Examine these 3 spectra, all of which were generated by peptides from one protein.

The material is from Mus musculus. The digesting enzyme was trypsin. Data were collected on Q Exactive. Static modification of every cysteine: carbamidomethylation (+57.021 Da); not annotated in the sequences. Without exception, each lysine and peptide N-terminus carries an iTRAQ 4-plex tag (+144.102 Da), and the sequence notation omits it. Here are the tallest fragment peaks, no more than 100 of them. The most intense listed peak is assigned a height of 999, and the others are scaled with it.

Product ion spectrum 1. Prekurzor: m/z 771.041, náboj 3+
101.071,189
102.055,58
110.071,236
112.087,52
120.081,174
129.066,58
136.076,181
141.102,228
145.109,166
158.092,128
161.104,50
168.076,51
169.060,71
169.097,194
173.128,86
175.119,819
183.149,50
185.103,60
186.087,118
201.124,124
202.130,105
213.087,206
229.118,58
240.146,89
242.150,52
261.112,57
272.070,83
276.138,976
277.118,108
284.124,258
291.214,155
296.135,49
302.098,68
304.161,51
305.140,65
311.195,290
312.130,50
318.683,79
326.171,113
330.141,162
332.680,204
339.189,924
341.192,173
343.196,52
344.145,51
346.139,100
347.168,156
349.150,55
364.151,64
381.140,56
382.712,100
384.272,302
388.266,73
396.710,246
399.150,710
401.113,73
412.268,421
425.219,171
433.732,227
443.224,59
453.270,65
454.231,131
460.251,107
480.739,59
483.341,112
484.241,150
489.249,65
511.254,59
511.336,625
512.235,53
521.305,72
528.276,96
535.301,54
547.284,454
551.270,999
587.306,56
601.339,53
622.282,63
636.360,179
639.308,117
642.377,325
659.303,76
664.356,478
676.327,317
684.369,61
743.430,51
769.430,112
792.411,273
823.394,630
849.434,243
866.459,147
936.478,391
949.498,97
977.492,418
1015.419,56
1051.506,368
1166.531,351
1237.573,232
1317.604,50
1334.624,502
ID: GHPDLQGQPADDIFESIGDR, 99%
Peak assignments:
  551.270 b4
  276.138 b4^2+
  339.189 b2
  175.119 y1
  399.150 internal PADD
  823.394 y7
  1334.624 y12
  664.356 b5
  547.284 y5
  977.492 b8
  936.478 y8
  1051.506 y9
  1166.531 y10
  676.327 y6
  311.195 a2
  792.411 b6
  284.124 internal PAD
  396.710 b6^2+
  849.434 b7
  110.071 immonium H
  1237.573 y11
  141.102 internal PA-28
  213.087 internal PD
  332.680 b5^2+
  169.097 internal PA
  101.071 immonium Q
  636.360 a5
  120.081 immonium F
  425.219 b7^2+
  145.109 tag ion
  330.141 y3-17
  347.168 y3
  454.231 internal PDLQ
  158.092 y1-17
  201.124 internal SI
  186.087 internal QG
  639.308 internal PDLQGQ
  326.171 internal PDL
  277.118 internal FE
  460.251 y4
  202.130 b1
  346.139 internal FES-18
  949.498 a8
  173.128 internal SI-28
  659.303 y6-17
  302.098 internal ADD
  489.249 b8^2+
  364.151 internal FES
  511.254 internal PDLQG
  480.739 b8-17^2+
  443.224 y4-17
  229.118 internal DL
  102.055 immonium E
  512.235 internal PADDI
  112.087 immonium R-17
  242.150 internal LQ
  344.145 internal DDI
  1317.604 y12-17

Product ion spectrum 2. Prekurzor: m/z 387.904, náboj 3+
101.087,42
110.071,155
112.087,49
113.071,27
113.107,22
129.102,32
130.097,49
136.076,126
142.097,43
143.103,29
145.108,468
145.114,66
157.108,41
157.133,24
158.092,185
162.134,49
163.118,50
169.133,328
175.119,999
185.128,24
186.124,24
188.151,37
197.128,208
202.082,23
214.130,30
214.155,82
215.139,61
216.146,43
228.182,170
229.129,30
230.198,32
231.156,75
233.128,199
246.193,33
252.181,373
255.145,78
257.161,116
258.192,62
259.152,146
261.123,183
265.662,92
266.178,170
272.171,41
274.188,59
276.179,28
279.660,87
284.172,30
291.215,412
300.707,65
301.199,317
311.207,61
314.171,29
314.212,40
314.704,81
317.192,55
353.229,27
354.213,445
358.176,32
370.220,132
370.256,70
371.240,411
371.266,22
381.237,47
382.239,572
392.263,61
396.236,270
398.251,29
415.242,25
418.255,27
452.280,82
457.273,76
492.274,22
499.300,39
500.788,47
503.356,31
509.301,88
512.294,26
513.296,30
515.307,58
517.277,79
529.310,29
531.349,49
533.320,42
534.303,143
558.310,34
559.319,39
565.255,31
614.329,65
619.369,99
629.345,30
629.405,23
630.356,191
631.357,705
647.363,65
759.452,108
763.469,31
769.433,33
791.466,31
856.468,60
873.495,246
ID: NKPYPVR, 99%
Peak assignments:
  175.119 y1
  631.357 y5
  145.108 tag ion
  354.213 y3-17
  371.240 y3
  396.236 b4^2+
  158.092 y1-17
  266.178 b2^2+
  259.152 b1
  534.303 y4
  136.076 immonium Y
  257.161 y2-17
  452.280 y6^2+
  314.704 b3^2+
  517.277 y4-17
  231.156 a1
  614.329 y5-17
  274.188 y2
  112.087 immonium R-17
  531.349 b2
  533.320 internal KPY
  157.108 y1-18
  358.176 internal PYP
  763.469 a4
  503.356 a2
  791.466 b4
  353.229 y3-18
  186.124 y3^2+

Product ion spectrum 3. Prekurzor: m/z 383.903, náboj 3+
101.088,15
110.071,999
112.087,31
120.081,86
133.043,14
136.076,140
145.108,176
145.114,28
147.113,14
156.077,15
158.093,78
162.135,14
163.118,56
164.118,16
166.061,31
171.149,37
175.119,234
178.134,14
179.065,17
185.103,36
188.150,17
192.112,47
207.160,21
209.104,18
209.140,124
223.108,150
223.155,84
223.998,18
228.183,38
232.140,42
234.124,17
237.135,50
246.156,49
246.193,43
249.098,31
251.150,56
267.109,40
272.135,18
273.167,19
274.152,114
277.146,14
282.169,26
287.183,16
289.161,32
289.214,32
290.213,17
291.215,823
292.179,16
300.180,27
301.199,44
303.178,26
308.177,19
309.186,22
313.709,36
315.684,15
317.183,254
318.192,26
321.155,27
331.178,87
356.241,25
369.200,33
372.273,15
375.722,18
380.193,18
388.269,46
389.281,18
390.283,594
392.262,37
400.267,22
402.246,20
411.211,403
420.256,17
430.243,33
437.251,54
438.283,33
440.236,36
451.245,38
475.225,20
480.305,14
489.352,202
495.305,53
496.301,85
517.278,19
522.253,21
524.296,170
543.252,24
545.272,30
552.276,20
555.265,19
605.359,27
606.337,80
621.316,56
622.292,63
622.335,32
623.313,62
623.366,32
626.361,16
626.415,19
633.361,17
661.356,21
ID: EHLHVVK, 99%
Peak assignments:
  110.071 immonium H
  291.215 y1
  390.283 y2
  411.211 b2
  489.352 y3
  145.108 tag ion
  524.296 b3
  209.140 internal HV-28
  274.152 b1
  331.178 b4^2+
  496.301 a3
  223.155 internal HL-28
  251.150 internal HL
  237.135 internal HV
  246.156 a1
  313.709 y4^2+
  661.356 b4
  626.415 y4
  633.361 a4
  372.273 y2-18

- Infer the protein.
  Protein ERGIC-53 (Lman1, Q9D0F3).

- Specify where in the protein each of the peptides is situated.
  NKPYPVR (204-210), GHPDLQGQPADDIFESIGDR (318-337), EHLHVVK (448-454).

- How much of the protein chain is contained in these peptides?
  7% (34 of 517 residues).